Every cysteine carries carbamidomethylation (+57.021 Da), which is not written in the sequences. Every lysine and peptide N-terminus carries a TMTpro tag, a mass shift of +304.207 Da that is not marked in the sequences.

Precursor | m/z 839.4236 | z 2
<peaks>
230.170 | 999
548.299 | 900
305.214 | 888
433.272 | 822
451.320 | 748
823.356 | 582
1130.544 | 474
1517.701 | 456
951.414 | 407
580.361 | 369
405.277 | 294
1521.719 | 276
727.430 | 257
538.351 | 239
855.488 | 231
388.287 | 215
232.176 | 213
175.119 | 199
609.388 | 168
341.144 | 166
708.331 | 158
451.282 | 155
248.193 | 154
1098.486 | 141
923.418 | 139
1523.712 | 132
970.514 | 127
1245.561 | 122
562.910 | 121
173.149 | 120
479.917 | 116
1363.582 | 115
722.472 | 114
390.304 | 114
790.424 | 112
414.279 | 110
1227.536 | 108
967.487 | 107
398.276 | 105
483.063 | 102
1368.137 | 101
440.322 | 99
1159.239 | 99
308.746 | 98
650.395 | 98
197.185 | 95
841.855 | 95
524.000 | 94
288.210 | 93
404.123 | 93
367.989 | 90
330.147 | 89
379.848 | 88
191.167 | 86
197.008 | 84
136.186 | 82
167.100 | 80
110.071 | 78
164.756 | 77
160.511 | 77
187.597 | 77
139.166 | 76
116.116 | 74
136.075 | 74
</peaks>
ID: QN(deam)CDQFEK (99%)
Mods: deamidation on N2
Monoisotopic mass: 1676.8325 Da
Backbone bonds with an ion: 7 of 7
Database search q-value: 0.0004
Stretches of unproven order: none
Explained peaks: tag ion 305.214, CDQ internal 404.123, a1 405.277, b1 433.272, y1 451.320, b2 548.299, y2 580.361, b3 708.331, y3 727.430, b4 823.356, y4 855.488, a5 923.418, b5 951.414, y5 970.514, b6 1098.486, y6 1130.544, b7 1227.536, y7 1245.561

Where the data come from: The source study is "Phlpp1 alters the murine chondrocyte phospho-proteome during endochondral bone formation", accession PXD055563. Sample: Mus musculus. Sample conditions: material: chondrocytes; extract: total protein (unenriched); fraction: 04. Enzyme: trypsin. Note that the instrument was Orbitrap Fusion Lumos.